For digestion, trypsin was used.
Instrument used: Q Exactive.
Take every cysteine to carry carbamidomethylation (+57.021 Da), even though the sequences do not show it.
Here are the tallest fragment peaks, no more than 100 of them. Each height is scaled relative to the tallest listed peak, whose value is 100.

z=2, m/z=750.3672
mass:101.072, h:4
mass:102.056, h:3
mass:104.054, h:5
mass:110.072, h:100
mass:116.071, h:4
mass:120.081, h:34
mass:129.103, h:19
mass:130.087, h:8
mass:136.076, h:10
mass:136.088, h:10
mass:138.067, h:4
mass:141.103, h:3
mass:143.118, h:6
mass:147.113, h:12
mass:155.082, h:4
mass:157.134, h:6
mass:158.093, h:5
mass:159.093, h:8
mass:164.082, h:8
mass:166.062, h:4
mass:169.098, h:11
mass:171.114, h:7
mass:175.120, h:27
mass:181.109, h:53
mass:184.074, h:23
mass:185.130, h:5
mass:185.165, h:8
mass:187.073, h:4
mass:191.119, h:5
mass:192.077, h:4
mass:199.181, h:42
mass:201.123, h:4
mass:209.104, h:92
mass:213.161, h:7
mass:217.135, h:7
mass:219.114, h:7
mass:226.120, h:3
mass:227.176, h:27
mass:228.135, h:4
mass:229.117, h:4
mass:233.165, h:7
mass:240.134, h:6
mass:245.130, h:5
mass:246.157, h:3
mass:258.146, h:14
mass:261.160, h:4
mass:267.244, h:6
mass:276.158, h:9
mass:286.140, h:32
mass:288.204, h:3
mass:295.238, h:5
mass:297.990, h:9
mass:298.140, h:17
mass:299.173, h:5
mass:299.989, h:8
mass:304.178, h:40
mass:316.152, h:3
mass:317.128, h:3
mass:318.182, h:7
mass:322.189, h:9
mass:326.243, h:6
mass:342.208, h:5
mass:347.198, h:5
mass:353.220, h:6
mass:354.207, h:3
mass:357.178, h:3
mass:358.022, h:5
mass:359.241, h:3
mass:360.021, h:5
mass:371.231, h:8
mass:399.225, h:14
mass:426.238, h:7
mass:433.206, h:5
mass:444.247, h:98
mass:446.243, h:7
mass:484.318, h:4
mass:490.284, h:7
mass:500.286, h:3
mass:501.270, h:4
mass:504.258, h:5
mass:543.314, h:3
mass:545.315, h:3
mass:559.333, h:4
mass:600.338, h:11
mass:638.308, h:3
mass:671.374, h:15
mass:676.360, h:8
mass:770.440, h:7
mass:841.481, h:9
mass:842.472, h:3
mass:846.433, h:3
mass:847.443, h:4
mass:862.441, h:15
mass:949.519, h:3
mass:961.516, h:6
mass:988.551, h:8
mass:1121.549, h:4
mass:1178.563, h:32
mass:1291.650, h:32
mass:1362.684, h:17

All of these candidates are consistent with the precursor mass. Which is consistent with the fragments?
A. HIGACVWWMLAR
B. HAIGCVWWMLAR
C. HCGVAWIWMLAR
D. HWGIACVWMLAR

Option B. Compare the matched b and y ions: 10 for A, 14 for B, 6 for C and 6 for D.

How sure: 0.90
What each peak is: 104.054 [immonium M], 110.072 [immonium H], 158.093 [y1-17], 159.093 [immonium W], 175.120 [y1], 181.109 [a2], 209.104 [b2], 246.157 [y2], 304.178 [b3-18], 317.128 [int(GCV)], 322.189 [b3], 359.241 [y3], 490.284 [y4], 638.308 [b6], 676.360 [y5], 862.441 [y6], 961.516 [y7], 1121.549 [y8], 1178.563 [y9], 1291.650 [y10], 1362.684 [y11]